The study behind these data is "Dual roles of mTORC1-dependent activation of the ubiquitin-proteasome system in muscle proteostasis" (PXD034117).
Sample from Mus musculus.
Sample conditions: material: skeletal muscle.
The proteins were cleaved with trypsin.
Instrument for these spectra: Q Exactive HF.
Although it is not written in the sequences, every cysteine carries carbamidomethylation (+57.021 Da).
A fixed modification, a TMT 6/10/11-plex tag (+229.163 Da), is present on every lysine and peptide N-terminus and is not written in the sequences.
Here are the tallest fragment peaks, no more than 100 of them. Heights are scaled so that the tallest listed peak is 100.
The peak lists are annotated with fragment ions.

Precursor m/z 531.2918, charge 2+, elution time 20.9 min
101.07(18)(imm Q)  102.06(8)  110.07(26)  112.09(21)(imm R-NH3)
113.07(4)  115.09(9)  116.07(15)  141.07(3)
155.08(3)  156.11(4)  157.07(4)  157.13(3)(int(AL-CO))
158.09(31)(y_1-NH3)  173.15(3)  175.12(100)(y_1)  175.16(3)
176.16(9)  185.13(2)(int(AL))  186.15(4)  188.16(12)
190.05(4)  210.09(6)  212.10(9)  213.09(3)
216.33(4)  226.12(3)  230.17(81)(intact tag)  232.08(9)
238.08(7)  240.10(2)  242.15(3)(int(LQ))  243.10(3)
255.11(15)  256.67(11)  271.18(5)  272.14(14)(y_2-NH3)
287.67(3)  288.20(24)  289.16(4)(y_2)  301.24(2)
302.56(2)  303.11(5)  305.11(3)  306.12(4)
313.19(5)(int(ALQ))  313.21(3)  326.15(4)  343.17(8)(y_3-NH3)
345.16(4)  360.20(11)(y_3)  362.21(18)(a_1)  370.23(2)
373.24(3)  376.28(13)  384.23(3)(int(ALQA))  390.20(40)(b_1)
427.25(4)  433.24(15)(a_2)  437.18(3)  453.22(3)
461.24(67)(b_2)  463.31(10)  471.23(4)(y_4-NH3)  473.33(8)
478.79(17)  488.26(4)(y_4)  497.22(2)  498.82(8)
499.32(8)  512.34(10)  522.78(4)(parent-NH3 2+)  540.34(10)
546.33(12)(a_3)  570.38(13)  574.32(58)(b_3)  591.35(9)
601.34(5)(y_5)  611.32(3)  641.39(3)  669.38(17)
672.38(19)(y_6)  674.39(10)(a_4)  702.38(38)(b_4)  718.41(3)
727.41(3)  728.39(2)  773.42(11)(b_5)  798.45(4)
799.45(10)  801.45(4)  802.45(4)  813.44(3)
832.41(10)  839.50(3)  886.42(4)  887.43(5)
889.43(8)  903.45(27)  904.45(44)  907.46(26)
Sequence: CALQANR [0.99]
Monoisotopic mass: 1060.5651 Da; Precursor error: +3.8 ppm; Bond coverage: 6 of 6; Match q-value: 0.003; Source protein: Leucine-rich PPR motif-containing protein, mitochondrial (Lrpprc, Q6PB66); Position in protein: 412-418; Taxon: Mus musculus; Precursor neutral mass: 1060.569 Da; Peptide ends: one end was not made by the enzyme